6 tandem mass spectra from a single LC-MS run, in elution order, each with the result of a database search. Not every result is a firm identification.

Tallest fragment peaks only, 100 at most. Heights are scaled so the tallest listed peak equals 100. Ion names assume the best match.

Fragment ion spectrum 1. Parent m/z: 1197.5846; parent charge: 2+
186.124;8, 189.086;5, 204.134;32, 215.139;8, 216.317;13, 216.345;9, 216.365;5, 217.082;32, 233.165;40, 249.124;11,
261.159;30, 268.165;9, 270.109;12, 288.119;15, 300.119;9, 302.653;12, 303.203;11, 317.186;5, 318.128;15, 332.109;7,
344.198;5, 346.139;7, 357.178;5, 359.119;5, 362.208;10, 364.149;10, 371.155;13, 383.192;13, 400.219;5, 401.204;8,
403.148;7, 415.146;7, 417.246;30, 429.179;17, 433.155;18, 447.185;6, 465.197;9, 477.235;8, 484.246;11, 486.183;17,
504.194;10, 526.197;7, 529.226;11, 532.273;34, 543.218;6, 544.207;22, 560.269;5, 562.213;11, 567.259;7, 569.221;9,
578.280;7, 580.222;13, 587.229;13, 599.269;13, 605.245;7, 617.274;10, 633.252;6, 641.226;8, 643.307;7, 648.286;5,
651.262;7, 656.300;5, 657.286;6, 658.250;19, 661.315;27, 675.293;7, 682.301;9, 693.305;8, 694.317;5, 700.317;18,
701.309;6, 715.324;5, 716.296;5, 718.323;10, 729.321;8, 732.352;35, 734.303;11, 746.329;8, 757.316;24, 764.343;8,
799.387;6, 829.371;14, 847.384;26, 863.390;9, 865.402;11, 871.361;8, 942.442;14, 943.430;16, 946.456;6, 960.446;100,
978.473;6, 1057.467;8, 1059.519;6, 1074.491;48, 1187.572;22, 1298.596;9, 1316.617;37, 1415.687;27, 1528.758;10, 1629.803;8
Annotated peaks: 960.446: y9, 1074.491: y10, 233.165: a2, 1316.617: y12, 732.352: y7, 532.273: y5, 204.134: y2, 217.082: int TD, 417.246: y4, 261.159: b2, 661.315: y6, 1415.687: y13, 847.384: b8-H2O, 544.207: int PMAED, 1187.572: y11, 658.250: int PMAEDN, 433.155: int TDTD, 429.179: int PMAE, 943.430: y9-NH3, 318.128: int TDT, 288.119: int TDA, 942.442: y9-H2O, 270.109: int TDA-H2O, 865.402: b8, 303.203: y3, 249.124: int FT, 1528.758: y14, 364.149: int FTD, 362.208: b3, 465.197: int FTDT, 863.390: y8, 1298.596: y12-H2O, 300.119: int TDT-H2O, 746.329: b7-H2O, 1629.803: y15, 1057.467: y10-NH3, 215.139: int TL, 477.235: b4, 764.343: b7, 186.124: y2-H2O, 693.305: b6, 401.204: int DATL, 643.307: y6-H2O, 332.109: int DTD, 346.139: int FTD-H2O, 578.280: b5, 403.148: int DTDA, 675.293: b6-H2O, 978.473: b9, 359.119: int EDN, 560.269: b5-H2O, 400.219: y4-NH3, 344.198: b3-H2O, 189.086: int TD-CO, 357.178: int EIN, 715.324: y7-NH3
Best match: LFTDTDATLVEINPMAEDNVGK selected as M+1
Confidence: confident
Modified residues: none; Formula: C103H165N25O38S; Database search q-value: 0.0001; Taxon: Echinococcus multilocularis

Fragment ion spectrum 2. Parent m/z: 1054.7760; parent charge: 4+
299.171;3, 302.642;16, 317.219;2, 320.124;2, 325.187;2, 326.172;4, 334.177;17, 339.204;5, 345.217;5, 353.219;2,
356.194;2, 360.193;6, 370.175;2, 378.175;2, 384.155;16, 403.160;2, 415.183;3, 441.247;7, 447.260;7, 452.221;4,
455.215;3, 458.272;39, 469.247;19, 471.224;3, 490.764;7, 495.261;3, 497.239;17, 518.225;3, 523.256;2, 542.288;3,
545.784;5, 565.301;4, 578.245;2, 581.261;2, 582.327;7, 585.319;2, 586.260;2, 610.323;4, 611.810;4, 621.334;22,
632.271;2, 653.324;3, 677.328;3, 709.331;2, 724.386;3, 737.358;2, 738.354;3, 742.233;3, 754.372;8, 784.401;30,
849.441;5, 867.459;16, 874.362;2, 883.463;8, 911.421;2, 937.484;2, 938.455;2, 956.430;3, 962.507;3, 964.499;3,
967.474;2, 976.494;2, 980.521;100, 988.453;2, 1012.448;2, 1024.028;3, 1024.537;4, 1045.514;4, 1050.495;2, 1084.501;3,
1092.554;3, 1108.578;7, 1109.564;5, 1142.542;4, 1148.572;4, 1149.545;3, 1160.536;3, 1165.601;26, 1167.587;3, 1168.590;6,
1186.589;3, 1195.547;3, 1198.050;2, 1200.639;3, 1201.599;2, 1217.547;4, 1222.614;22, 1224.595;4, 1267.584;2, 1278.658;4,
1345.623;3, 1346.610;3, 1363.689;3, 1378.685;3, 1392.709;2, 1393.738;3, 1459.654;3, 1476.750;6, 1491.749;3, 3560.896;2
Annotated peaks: 980.521: y8, 458.272: y4, 784.401: y6, 1165.601: y10, 621.334: y5, 469.247: a4, 334.177: b3, 497.239: b4, 384.155: int YGY, 883.463: y7, 582.327: a5, 1108.578: y9, 490.764: y8^2, 441.247: y4-NH3, 360.193: int PVY, 339.204: int PIQ, 545.784: y9-H2O^2, 610.323: b5, 326.172: int LPD, 1148.572: y10-NH3, 415.183: int DIEG, 1363.689: b12, 962.507: y8-H2O, 455.215: int PDIE, 299.171: int ANL, 325.187: int QPV, 523.256: int PVYY, 320.124: int FDG, 370.175: int SPAN, 356.194: int GANL, 632.271: int PANSFD
Best match: IYGYLPDIEGNKIPIQC[+57.0215]SPANSFDGANLGQPVYYPSVR selected as M+3
Confidence: fairly confident
Modified residues: carbamidomethylation on C17; Formula: C191H286N48O58S; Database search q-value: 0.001; Taxon: Echinococcus multilocularis

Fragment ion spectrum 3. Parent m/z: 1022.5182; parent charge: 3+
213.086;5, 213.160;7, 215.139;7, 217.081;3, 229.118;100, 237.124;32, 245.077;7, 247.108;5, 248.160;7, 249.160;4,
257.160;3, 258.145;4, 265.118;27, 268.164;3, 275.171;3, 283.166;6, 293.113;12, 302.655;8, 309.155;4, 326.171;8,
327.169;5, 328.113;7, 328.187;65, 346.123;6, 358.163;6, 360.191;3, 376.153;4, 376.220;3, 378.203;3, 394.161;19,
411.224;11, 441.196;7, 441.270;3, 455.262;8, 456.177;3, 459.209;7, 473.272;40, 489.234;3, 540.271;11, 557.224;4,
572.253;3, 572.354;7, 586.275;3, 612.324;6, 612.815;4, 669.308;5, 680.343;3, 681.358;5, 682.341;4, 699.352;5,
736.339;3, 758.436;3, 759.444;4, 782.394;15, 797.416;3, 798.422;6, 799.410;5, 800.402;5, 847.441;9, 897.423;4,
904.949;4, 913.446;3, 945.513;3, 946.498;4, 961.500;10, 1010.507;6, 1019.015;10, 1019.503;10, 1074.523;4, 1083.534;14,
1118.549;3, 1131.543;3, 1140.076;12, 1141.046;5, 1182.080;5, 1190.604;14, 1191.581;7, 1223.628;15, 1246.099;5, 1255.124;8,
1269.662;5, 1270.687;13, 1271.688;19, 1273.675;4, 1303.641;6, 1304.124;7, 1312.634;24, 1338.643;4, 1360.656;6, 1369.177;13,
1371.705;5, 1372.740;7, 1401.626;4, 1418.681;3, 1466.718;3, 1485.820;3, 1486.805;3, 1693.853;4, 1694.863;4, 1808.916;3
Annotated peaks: 229.118: b2, 328.187: b3, 237.124: int YT-CO, 265.118: int YT, 1312.634: y22^2, 394.161: int EYT, 1223.628: y10, 782.394: y6, 1190.604: y20^2, 1083.534: y18^2, 1369.177: y23^2, 293.113: int EY, 1140.076: y19^2, 411.224: y3, 540.271: y4, 961.500: y16^2, 1019.015: y17^2, 1019.503: b18-NH3^2, 847.441: y14^2, 1255.124: y21^2, 245.077: int DE, 1304.124: y22-NH3^2, 248.160: y2, 213.160: int IV, 459.209: int IDET, 328.113: int DET-H2O, 215.139: int TL, 1010.507: y8, 346.123: int DET, 1360.656: y23-NH3^2, 358.163: int IDE, 1303.641: y22-H2O^2, 612.324: y10^2, 669.308: y5, 1246.099: y21-H2O^2, 247.108: int YT-H2O, 1182.080: y20-NH3^2, 1694.863: y14 M+1, 1338.643: y11, 1074.523: y18-H2O^2, 376.153: int EYT-H2O, 897.423: y7, 904.949: y15^2, 1693.853: y14, 441.270: b4, 1466.718: b13-H2O, 217.081: int DE-CO, 1808.916: y15
Best match: DIVIDETLEDLDLNKDGRIDLEEYTK selected as M+1
Confidence: confident
Modified residues: none; Formula: C132H214N32O51; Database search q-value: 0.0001; Taxon: Echinococcus multilocularis

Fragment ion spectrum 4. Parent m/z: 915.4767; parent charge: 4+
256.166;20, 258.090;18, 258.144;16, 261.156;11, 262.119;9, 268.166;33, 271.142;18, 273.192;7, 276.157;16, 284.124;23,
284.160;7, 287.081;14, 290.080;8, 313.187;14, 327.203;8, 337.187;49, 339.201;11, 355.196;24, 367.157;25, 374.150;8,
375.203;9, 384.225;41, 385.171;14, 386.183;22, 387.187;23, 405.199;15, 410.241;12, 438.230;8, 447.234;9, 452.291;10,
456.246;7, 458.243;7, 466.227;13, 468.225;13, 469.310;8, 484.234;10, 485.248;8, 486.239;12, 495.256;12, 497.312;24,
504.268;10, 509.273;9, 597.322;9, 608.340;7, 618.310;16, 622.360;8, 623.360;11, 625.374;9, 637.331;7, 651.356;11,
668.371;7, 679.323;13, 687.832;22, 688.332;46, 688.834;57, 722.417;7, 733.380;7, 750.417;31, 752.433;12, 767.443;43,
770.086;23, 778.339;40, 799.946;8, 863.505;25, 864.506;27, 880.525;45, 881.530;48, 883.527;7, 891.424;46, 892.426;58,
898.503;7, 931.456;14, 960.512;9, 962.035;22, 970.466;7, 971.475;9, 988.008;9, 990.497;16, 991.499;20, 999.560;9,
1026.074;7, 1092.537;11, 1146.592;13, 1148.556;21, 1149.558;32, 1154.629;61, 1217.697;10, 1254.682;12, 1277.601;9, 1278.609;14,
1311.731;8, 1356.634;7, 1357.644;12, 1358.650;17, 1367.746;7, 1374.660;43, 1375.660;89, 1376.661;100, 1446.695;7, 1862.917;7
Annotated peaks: 1154.629: y21^2, 770.086: y21^3, 962.035: y18^2, 287.081: b3-H2O, 1254.682: y23^2, 261.156: y3, 447.234: y4, 799.946: y15^2, 1026.074: y19^2, 898.503: y9, 1367.746: y25^2
Best match: GSC[+57.0215]ETQFNLISIPC[+57.0215]KPNLPFSNRVPLVAAWGGK selected as M+1
Confidence: leaning

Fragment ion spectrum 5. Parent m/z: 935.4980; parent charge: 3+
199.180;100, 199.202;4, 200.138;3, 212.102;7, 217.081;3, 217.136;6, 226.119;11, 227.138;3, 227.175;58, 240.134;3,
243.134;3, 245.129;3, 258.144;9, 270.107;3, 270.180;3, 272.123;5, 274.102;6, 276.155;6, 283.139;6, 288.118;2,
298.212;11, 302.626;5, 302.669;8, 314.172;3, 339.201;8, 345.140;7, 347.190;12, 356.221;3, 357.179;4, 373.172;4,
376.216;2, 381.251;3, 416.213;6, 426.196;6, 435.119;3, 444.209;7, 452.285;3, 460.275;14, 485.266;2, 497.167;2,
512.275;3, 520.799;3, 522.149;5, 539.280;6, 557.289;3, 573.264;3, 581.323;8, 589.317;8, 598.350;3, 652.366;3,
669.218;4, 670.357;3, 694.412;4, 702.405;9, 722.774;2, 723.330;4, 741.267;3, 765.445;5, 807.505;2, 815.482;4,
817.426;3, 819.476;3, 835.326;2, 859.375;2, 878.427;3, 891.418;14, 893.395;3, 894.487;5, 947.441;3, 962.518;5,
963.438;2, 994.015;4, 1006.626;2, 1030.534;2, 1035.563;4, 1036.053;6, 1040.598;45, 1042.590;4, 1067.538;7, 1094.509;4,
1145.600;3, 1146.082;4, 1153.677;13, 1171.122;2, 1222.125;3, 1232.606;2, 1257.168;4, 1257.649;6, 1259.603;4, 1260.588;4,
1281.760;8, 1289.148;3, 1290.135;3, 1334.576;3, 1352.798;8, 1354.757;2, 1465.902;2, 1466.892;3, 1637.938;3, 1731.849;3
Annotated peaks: 199.180: a2, 227.175: b2, 1040.598: y9, 460.275: y4, 1153.677: y10, 347.190: y3, 298.212: b3, 226.119: int PQ, 258.144: y2-H2O, 702.405: y6, 339.201: int LPQ, 589.317: y5, 1352.798: y12, 1281.760: y11, 581.323: int PQILE, 1067.538: y19^2, 345.140: int ATDG, 274.102: int TDG, 276.155: y2, 272.123: int DGV, 994.015: y18^2, 815.482: y7, 694.412: int PQILEL, 373.172: int TDGV, 1145.600: y21^2, 200.138: int AK, 270.107: int ATD-H2O, 314.172: int ELA, 1466.892: y13 M+1, 1637.938: y15, 217.081: int TD, 1289.148: y24^2, 520.799: y9^2, 452.285: int LPQI, 819.476: y15^2, 243.134: int LE, 381.251: b4-H2O, 652.366: b7-H2O, 435.119: int M[+15.9949]DGD, 497.167: int FSM[+15.9949]D, 1465.902: y13, 288.118: int ATD
Best match: LIATDGVFSM[+15.9949]DGDIAKLPQILELAEK selected as M+1
Confidence: confident
Modified residues: oxidation on M10; Formula: C125H207N29O41S; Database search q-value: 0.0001; Taxon: Echinococcus multilocularis

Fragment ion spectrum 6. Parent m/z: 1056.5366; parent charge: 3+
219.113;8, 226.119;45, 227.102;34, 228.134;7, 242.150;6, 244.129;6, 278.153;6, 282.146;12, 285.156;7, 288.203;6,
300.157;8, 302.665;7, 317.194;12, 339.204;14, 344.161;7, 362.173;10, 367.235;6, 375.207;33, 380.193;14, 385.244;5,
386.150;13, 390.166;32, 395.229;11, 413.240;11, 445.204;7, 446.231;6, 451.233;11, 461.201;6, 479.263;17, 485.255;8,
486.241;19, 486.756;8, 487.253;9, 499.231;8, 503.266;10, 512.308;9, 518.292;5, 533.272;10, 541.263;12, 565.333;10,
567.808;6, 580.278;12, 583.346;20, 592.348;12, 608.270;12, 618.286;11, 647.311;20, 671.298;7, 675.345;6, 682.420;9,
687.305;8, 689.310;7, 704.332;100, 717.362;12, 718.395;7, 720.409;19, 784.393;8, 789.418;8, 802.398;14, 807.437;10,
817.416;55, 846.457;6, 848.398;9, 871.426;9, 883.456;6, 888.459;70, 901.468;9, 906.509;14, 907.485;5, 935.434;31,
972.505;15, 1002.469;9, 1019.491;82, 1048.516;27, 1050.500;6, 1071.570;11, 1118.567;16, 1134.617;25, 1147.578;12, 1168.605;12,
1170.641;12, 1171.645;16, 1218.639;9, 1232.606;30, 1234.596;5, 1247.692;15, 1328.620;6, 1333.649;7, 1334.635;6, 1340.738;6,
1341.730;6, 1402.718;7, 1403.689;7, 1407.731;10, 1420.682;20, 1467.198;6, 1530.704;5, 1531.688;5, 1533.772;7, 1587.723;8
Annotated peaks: 817.416: b14^2, 375.207: y3, 935.434: y8, 1048.516: y9, 1134.617: b10, 1420.682: y13, 486.241: y4-NH3, 720.409: b6, 479.263: b4, 1247.692: b11, 380.193: b3, 906.509: b8, 1147.578: y10, 592.348: b5, 717.362: y6, 618.286: y5, 1407.731: b12, 807.437: b7, 503.266: y4, 848.398: y7, 871.426: y16-H2O^2, 1218.639: y11, 485.255: y4-H2O, 789.418: b7-H2O, 1533.772: y14, 1333.649: y12, 278.153: y2, 567.808: b10^2
Best match: LEHVLQSVLDIC[+57.0215]PQ[+0.9840]ISDAVLSMVDQPMK selected as M+1
Confidence: tentative
Other contenders: LEHVLQSVLDIC[+57.0215]PQISDAVLSMVDQPMK selected as M+2, doubtful
Taxon: Echinococcus multilocularis

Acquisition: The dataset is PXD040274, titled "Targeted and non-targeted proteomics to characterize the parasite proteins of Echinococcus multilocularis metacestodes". Sample from Echinococcus multilocularis. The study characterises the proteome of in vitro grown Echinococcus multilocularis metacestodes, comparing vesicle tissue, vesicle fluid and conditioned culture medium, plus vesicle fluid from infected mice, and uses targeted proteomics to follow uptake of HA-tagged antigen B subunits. Sample details: material: metacestode vesicle tissue; method: nanoLC C18, Q Exactive, data-dependent label-free. Enzyme used for proteolysis: trypsin. Fragment ions were generated by HCD.